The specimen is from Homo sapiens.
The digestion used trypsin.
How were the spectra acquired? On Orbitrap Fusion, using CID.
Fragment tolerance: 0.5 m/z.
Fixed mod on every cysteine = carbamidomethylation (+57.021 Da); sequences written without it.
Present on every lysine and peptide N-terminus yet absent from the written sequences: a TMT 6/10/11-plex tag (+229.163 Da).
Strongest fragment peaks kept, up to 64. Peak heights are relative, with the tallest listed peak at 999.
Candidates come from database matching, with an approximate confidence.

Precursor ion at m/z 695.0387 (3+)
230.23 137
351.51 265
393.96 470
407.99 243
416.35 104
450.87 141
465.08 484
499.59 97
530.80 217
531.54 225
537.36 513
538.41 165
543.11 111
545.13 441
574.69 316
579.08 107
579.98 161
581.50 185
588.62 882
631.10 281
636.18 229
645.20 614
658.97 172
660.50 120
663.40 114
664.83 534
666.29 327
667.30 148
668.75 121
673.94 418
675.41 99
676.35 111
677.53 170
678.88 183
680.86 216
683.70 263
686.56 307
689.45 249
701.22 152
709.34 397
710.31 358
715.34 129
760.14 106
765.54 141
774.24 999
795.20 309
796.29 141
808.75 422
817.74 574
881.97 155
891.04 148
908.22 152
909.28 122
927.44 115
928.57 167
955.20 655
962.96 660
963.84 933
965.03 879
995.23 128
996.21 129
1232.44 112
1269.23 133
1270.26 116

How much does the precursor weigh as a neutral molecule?
Neutral mass = 3 × (m/z − 1.00728) = 2082.094 Da.

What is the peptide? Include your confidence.
KNINCSIEESFQR
Assignment confidence: 99%

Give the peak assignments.
351.51 b2(2+), 407.99 b3(2+), 465.08 b4(2+), 537.36 y4, 538.41 y4 M+1, 545.13 b5(2+), 588.62 b6(2+), 645.20 b7(2+), 666.29 y5, 667.30 y5 M+1, 709.34 b8(2+), 774.24 b9(2+), 795.20 y6, 796.29 y6 M+1, 817.74 b10(2+), 881.97 b11-H2O(2+), 891.04 b11(2+), 908.22 y7, 928.57 b4, 955.20 b12(2+)

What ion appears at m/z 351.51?
The ion observed at m/z 351.51 is b2(2+). It represents the first 2 residues (KN), charge 2+.

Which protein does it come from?
Hydroxymethylglutaryl-CoA lyase, mitochondrial (HMGCL, P35914), residues 137 to 149.

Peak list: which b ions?
b2, b3, b4, b5, b6, b7, b8, b9, b10, b11 and b12.

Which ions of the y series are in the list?
y4, y5, y6 and y7.